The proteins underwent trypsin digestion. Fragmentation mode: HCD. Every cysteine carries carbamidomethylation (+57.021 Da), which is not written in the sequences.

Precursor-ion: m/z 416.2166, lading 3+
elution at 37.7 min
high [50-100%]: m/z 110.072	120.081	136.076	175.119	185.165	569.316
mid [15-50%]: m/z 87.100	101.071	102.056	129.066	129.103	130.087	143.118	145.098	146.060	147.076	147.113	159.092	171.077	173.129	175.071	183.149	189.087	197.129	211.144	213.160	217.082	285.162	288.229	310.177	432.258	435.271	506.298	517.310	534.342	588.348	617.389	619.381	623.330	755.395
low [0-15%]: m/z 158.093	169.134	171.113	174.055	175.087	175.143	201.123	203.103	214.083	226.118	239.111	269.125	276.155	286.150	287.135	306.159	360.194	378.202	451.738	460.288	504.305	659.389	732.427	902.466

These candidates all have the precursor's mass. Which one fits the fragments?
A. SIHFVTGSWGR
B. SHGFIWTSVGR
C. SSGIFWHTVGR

It is C, SSGIFWHTVGR.

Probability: 99%
Peaks accounted for: 175.119 y1; 432.258 y4; 569.316 y5; 285.162 y5^2; 755.395 y6; 378.202 y6^2; 902.466 y7; 451.738 y7^2; 175.071 b2; 158.093 y1-17; 276.155 y5-18^2; 214.083 b3-18; 147.076 a2; 110.072 Imm-H; 120.081 Imm-F; 159.092 Imm-W